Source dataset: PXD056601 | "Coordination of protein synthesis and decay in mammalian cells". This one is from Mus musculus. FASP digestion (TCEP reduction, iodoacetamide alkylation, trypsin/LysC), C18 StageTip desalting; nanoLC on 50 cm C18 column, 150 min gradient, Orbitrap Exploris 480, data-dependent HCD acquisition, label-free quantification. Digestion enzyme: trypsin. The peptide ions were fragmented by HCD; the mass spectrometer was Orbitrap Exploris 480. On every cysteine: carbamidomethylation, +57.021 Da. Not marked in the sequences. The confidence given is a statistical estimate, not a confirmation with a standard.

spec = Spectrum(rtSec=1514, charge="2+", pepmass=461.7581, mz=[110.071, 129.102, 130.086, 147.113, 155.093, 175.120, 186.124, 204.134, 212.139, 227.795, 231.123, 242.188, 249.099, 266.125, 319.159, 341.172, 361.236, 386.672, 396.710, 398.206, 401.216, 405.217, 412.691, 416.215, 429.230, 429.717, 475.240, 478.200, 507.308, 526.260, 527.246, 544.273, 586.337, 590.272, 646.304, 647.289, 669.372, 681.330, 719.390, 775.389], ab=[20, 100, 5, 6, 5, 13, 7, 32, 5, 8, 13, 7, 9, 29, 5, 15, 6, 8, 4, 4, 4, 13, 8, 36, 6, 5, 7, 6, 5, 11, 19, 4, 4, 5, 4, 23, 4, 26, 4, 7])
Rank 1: LKHQPDGK
Probability: 99%
PTMs: none; Bonds covered: 7 of 7; Protein match: C-1-tetrahydrofolate synthase, cytoplasmic (Mthfd1, Q922D8); Species: Mus musculus
Annotated peaks: y1 at 147.113, y2 at 204.134, y3 at 319.159, y4 at 416.215, y5 at 544.273, y6 at 681.330, y6 2+ at 341.172, y7 2+ at 405.217, b2 at 242.188, b4 at 507.308, b6 at 719.390, y1-H2O at 129.102, y1-NH3 at 130.086, y2-H2O at 186.124, y4-H2O at 398.206, y5-H2O at 526.260, y5-NH3 at 527.246, y7-NH3 2+ at 396.710, b3-H2O at 361.236, b5-H2O at 586.337, int. HQ at 266.125, H immonium at 110.071
Likely interfering peptide: M(ox)KGDYHR/2 at m/z 461.71, with y1 at 175.120, y3 at 475.240, y4 at 590.272, y5 at 647.289, y6 at 775.389